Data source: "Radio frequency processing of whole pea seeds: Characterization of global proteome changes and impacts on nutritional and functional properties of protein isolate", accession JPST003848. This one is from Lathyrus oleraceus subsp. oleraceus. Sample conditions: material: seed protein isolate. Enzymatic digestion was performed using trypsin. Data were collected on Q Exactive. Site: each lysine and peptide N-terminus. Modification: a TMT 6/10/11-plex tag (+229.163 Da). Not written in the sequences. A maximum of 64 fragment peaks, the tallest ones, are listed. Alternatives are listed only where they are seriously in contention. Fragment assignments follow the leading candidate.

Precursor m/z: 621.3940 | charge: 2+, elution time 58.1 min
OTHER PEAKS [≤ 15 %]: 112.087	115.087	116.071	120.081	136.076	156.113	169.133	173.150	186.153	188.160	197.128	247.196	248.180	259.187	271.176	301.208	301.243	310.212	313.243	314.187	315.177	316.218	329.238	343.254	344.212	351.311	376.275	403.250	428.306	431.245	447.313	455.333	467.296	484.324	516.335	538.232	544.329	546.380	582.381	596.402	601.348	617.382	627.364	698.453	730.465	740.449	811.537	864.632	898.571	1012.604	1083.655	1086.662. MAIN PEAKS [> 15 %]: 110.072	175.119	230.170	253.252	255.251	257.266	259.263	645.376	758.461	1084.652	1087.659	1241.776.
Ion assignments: 175.119 y1 +R; 484.324 y4 +PVL; 698.453 y6 +TL; 811.537 y7 +L; 898.571 y8 +S; 344.212 b1 +N; 431.245 b2 +S; 544.329 b3 +L; 645.376 b4 +T; 758.461 b5 +L; 271.176 y2-NH3; 467.296 y4-NH3; 627.364 b4-H2O; 740.449 b5-H2O; 316.218 a1; 403.250 a2; 516.335 a3; 617.382 a4; 730.465 a5; 1241.776 parent; 310.212 LPV internal; 112.087 immonium R-NH3; 230.170 cleaved tag
Rank 1: NSLTLPVLR
Probability correct: 0.99
Molecular formula: C53[13C]4H101N14[15N]O15 | Theoretical neutral mass: 1240.7706 Da | Error: +2.3 ppm | Share of listed intensity explained: 36% | Bonds covered: 6 of 8 | Measured neutral mass: 1240.773 Da | Residues the ladder does not order: P6-L8